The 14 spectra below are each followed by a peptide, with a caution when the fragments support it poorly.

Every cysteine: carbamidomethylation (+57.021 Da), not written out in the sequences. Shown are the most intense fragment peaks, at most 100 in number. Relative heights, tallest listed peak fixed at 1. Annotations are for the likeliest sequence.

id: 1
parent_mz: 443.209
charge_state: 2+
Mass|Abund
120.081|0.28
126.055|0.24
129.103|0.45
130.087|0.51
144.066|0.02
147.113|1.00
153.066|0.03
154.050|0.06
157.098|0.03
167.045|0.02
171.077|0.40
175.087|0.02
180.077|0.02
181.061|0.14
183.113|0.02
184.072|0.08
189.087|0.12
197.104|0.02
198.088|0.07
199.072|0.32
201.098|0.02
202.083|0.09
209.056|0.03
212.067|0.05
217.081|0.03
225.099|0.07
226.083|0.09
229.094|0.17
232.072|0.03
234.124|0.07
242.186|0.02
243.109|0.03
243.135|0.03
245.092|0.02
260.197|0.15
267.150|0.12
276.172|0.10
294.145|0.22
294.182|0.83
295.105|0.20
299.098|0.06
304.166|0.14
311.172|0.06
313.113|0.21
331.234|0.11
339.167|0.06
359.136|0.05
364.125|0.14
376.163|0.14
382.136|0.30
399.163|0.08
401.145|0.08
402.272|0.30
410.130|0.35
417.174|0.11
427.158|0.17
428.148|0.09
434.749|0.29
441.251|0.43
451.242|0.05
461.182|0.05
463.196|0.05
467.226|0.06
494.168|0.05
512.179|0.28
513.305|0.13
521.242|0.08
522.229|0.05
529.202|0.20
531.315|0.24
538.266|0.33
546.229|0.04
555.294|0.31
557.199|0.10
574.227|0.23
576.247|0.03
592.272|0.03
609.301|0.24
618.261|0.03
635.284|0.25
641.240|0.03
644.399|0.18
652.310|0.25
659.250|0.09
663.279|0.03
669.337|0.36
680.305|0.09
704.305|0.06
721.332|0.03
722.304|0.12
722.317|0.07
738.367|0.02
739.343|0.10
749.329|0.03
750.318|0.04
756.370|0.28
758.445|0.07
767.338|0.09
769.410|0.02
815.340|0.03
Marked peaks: 120.081 is immonium F; 129.103 is y1-H2O+; 130.087 is y1-NH3+; 147.113 is y1+; 184.072 is SN-H2O internal; 189.087 is a2+; 199.072 is b2-H2O+; 201.098 is NN-CO internal; 202.083 is SN internal; 217.081 is b2+; 229.094 is NN internal; 276.172 is y2-H2O+; 294.182 is y2+; 313.113 is b3-H2O+; 376.163 is NNF internal; 427.158 is b4-H2O+; 441.251 is y3+; 463.196 is SNNF internal; 538.266 is y4-NH3+; 555.294 is y4+; 574.227 is b5-H2O+; 652.310 is y5-NH3+; 669.337 is y5+; 739.343 is y6-NH3+; 756.370 is y6+
Hits:
- ESNNFFK (confidence 0.98)
Precursor neutral mass: 884.403 Da

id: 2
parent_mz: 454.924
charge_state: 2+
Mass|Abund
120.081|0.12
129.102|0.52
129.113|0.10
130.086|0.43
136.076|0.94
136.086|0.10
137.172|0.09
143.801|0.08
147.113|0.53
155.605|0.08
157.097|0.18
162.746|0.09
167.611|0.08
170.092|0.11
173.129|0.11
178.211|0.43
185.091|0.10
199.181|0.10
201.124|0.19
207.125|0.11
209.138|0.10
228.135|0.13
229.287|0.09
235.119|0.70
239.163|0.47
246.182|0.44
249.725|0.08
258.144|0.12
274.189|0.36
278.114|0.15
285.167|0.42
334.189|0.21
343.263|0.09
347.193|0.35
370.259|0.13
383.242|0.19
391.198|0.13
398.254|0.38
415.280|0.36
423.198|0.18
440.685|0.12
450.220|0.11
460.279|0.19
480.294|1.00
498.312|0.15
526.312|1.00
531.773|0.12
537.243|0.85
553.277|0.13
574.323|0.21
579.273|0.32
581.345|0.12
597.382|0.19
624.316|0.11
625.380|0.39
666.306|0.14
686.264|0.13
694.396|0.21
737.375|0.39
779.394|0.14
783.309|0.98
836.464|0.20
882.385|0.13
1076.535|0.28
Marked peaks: no ion series assigned
Hits: not identified
Precursor neutral mass: 907.833 Da

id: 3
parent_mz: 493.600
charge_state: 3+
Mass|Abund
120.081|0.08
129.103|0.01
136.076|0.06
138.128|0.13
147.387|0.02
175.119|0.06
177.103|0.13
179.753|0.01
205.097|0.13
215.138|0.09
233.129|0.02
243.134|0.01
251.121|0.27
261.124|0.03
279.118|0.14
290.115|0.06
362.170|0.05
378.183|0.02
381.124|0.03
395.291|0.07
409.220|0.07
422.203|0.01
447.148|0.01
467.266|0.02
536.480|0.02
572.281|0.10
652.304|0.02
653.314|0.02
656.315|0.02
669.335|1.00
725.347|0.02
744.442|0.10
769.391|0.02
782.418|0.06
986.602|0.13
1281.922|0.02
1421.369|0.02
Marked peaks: no ion series assigned
Hits: unidentified
Precursor neutral mass: 1477.778 Da

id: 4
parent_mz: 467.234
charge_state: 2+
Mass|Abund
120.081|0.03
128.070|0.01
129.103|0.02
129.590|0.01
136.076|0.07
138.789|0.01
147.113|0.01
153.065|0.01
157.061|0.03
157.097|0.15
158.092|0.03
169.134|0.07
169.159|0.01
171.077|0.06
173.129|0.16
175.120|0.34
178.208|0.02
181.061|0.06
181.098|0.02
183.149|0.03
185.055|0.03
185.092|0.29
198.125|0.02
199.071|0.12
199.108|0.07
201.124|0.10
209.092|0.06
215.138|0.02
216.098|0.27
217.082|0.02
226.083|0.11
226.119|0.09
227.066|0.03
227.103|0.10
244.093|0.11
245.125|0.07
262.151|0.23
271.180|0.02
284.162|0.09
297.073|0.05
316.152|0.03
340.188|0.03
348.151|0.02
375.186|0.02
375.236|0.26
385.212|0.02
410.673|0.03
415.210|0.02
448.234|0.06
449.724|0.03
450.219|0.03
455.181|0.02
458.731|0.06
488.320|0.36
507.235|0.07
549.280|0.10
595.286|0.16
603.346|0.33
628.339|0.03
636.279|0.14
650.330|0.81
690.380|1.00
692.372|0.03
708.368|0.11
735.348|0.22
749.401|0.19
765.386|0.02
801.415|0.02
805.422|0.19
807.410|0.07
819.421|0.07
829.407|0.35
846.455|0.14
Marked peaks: 158.092 is y1-NH3+; 173.129 is LS-CO internal; 175.120 is y1+; 199.071 is ES-H2O internal; 201.124 is LS internal; 216.098 is a2+; 217.082 is ES internal; 226.083 is b2-H2O+; 227.066 is b2-NH3+; 244.093 is b2+; 245.125 is y2-NH3+; 262.151 is y2+; 316.152 is SDL internal; 375.236 is y3+; 488.320 is y4+; 603.346 is y5+; 690.380 is y6+; 801.415 is y7-H2O+; 819.421 is y7+
Hits:
- NESDLLSR (confidence 0.99)
Taxon: Trichoplusia ni; Precursor neutral mass: 932.453 Da

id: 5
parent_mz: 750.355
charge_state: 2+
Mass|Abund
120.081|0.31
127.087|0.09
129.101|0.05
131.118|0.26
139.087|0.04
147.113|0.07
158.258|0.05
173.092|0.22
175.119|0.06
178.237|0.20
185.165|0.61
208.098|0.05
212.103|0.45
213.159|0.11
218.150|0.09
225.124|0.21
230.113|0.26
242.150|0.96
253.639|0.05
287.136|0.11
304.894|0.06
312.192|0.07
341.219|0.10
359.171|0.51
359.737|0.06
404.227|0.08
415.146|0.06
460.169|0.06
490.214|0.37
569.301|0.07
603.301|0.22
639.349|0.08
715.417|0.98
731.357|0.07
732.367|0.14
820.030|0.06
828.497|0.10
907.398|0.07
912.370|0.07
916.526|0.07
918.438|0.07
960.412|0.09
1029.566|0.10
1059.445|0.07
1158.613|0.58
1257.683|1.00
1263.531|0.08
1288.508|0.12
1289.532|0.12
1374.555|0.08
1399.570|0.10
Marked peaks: no ion series assigned
Hits: no peptide assigned
Precursor neutral mass: 1498.695 Da

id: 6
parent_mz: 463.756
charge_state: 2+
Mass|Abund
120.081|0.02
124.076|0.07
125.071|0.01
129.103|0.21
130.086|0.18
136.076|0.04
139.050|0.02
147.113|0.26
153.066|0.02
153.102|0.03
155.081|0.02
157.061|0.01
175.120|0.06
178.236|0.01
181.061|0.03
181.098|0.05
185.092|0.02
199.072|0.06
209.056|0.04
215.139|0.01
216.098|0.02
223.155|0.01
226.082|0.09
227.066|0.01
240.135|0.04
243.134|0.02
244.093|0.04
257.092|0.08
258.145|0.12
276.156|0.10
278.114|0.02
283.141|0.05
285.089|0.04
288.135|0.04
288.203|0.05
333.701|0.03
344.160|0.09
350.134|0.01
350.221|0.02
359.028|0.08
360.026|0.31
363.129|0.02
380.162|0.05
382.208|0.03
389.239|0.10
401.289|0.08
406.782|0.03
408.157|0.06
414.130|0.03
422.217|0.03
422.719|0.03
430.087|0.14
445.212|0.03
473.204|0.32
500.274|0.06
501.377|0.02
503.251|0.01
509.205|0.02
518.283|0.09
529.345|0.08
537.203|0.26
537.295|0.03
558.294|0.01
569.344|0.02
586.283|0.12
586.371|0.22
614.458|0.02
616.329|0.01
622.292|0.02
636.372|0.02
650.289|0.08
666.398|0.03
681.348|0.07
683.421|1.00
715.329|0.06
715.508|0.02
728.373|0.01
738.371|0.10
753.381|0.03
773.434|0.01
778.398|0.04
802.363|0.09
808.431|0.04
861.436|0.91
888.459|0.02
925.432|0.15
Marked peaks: 175.120 is y1+; 216.098 is a2+; 226.082 is b2-H2O+; 227.066 is b2-NH3+; 244.093 is b2+; 283.141 is PGQ internal; 288.203 is y2+; 333.701 is y6-NH3++; 380.162 is b4-H2O+; 401.289 is y3+; 509.205 is b5-NH3+; 529.345 is y4+; 569.344 is y5-NH3+; 586.371 is y5+; 622.292 is b6-NH3+; 666.398 is y6-NH3+; 683.421 is y6+
Hits:
- ENPGQILR (confidence 0.95)
Taxon: Trichoplusia ni; Precursor neutral mass: 925.497 Da

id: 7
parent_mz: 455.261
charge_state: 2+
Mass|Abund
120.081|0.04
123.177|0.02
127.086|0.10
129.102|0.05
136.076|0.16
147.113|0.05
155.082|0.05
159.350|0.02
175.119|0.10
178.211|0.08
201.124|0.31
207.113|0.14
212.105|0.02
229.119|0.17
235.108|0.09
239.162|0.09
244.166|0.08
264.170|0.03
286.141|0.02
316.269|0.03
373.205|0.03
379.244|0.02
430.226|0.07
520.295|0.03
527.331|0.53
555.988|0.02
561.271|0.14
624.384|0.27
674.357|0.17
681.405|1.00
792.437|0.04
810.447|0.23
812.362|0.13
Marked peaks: 127.086 is GP-CO internal; 155.082 is GP internal; 175.119 is y1+; 201.124 is a2+; 229.119 is b2+; 264.170 is y5++; 286.141 is b3+; 527.331 is y5+; 624.384 is y6+; 681.405 is y7+; 792.437 is y8-H2O+; 810.447 is y8+
Hits:
- VEGPPALAR (confidence 0.90)
Precursor neutral mass: 908.507 Da

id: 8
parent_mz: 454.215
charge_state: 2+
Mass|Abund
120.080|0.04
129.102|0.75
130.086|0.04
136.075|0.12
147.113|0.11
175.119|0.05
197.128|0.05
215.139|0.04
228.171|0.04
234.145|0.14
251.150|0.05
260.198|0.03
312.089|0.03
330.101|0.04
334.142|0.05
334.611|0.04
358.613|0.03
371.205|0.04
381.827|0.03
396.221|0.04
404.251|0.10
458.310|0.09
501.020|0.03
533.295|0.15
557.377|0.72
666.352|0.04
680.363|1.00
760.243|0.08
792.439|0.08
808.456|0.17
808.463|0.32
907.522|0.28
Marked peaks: no ion series assigned
Hits: no confident match
Precursor neutral mass: 906.415 Da

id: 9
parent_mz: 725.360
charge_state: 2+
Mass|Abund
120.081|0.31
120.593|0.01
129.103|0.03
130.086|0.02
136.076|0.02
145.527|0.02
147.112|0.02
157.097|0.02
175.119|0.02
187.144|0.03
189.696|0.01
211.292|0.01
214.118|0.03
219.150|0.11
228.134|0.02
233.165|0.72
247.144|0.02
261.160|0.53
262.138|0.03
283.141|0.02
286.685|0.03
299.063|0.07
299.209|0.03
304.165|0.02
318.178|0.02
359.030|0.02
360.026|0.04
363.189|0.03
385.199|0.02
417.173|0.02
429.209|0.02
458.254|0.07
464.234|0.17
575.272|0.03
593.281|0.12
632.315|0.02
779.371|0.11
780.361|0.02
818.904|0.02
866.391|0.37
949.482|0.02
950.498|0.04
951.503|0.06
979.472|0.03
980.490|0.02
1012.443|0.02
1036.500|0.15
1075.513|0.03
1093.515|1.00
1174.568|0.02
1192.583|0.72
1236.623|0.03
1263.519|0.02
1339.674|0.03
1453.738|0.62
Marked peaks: no ion series assigned
Hits: no confident match
Precursor neutral mass: 1448.705 Da

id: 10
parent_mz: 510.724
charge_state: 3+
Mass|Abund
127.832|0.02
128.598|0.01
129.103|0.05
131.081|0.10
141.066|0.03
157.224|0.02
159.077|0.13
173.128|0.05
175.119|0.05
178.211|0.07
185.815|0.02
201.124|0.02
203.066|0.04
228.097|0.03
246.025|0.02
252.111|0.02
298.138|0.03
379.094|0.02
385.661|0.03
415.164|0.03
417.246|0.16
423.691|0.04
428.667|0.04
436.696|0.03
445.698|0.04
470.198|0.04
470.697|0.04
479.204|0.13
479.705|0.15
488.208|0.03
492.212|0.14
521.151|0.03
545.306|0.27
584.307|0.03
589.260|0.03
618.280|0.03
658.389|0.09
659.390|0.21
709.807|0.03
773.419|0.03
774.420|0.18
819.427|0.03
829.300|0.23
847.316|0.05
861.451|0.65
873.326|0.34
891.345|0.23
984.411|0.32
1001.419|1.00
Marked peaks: no ion series assigned
Hits: none found
Precursor neutral mass: 1529.150 Da

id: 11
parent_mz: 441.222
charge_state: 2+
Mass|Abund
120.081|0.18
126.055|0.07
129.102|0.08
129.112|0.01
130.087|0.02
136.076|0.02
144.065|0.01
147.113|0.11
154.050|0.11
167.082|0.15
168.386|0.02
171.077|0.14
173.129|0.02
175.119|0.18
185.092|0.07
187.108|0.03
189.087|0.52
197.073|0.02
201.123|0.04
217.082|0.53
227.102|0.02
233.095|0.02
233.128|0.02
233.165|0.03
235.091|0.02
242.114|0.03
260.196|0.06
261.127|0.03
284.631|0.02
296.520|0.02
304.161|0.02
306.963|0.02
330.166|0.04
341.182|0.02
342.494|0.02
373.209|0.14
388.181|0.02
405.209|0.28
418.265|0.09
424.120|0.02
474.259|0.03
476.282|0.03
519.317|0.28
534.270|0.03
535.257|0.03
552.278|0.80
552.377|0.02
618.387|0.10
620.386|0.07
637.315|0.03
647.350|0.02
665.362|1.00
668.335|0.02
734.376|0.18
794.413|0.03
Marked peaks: 120.081 is immonium F; 129.112 is immonium R; 175.119 is y1+; 189.087 is a2+; 217.082 is b2+; 304.161 is y2+; 330.166 is b3+; 388.181 is y3-NH3+; 405.209 is y3+; 534.270 is y4-H2O+; 535.257 is y4-NH3+; 552.278 is y4+; 647.350 is y5-H2O+; 665.362 is y5+
Hits:
- SELFTER (confidence 0.95)
Precursor neutral mass: 880.429 Da

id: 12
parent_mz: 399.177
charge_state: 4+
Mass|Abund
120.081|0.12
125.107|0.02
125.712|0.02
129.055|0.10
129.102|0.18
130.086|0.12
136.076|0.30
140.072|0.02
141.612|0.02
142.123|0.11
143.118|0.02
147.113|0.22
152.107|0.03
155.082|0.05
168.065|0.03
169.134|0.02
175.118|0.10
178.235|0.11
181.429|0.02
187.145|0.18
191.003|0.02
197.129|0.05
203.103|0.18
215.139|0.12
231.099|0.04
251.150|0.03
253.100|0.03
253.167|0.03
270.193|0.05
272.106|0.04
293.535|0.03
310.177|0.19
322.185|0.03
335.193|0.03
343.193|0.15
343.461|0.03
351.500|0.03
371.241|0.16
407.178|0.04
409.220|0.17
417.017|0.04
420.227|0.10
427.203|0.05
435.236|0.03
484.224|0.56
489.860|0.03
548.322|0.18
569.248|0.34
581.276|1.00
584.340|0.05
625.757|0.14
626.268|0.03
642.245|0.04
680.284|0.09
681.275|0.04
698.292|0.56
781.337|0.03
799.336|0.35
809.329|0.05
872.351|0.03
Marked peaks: no ion series assigned
Hits: unassigned
Precursor neutral mass: 1592.679 Da

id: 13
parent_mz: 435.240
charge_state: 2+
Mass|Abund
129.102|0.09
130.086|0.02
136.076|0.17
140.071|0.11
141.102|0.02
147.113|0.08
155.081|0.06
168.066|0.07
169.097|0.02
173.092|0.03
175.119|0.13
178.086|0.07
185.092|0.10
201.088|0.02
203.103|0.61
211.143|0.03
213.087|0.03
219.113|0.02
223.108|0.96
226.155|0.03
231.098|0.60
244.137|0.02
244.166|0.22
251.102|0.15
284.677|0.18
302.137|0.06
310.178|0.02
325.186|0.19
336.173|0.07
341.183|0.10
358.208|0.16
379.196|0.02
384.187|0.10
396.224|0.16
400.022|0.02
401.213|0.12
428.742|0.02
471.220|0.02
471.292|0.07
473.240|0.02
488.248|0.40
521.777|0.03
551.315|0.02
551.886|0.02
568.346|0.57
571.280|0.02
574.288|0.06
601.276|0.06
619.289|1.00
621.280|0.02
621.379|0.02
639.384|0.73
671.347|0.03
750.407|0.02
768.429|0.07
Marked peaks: no ion series assigned
Hits: no confident match
Precursor neutral mass: 868.465 Da

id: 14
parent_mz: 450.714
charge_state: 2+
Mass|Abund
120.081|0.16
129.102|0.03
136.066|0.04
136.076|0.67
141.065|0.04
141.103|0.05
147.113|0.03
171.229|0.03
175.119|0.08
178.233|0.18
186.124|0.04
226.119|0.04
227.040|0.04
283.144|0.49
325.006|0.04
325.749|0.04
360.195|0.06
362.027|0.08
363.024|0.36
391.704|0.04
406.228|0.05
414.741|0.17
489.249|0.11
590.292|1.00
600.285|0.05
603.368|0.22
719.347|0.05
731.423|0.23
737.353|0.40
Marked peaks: 120.081 is immonium F; 136.076 is immonium Y; 175.119 is y1+; 283.144 is a2+; 360.195 is y3+; 489.249 is y4+; 590.292 is y5+; 719.347 is y6-H2O+; 737.353 is y6+
Hits:
- YFTEQGR (confidence 0.90)
Taxon: Trichoplusia ni; Precursor neutral mass: 899.413 Da

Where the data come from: Species listed for the study: Spodoptera frugiperda and Trichoplusia ni. The digestion used trypsin. The peak lists were processed by MaxQuant, which moves fragments of known charge to their 1+ m/z.